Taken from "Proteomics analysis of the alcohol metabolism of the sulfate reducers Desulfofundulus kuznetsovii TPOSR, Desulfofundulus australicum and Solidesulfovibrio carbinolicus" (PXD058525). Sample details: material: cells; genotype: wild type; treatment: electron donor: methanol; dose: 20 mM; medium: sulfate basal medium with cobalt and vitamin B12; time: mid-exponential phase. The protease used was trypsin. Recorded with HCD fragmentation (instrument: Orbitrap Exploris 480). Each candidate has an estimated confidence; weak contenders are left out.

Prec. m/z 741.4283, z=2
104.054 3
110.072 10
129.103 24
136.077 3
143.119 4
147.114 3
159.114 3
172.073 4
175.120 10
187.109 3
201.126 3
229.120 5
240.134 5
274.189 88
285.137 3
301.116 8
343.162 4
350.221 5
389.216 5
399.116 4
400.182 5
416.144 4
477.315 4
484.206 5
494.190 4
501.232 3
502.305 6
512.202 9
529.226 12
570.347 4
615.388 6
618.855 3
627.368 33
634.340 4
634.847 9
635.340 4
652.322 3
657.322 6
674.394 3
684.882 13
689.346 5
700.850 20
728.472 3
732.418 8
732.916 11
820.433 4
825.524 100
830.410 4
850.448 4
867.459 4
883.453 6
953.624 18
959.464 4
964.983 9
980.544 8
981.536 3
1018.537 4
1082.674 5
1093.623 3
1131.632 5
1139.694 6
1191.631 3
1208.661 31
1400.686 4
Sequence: LDNGEKPLLLDVR [secure]
Modified residues: none
Explained intensity: 72%
Backbone bonds with an ion: 12 of 12
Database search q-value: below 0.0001
Order taken from the database: none
Assigned peaks: 825.524 (y7), 274.189 (y2), 627.368 (y11^2+), 1208.661 (b11), 953.624 (y8), 684.882 (y12^2+), 529.226 (b5), 732.916 (p-NH3^2+), 175.120 (y1), 512.202 (b5-NH3), 732.418 (p-H2O^2+), 980.544 (b9), 301.116 (NGE internal), 657.322 (b6), 1139.694 (y10), 502.305 (y4), 615.388 (y5), 229.120 (b2), 1082.674 (y9), 389.216 (y3), 400.182 (b4), 477.315 (y8^2+), 570.347 (y10^2+), 416.144 (DNGE internal), 343.162 (b3), 172.073 (NG internal), 850.448 (b8-NH3), 867.459 (b8), 728.472 (y6), 201.126 (a2), 1093.623 (b10), 1191.631 (b11-NH3), 618.855 (y11-NH3^2+), 501.232 (a5)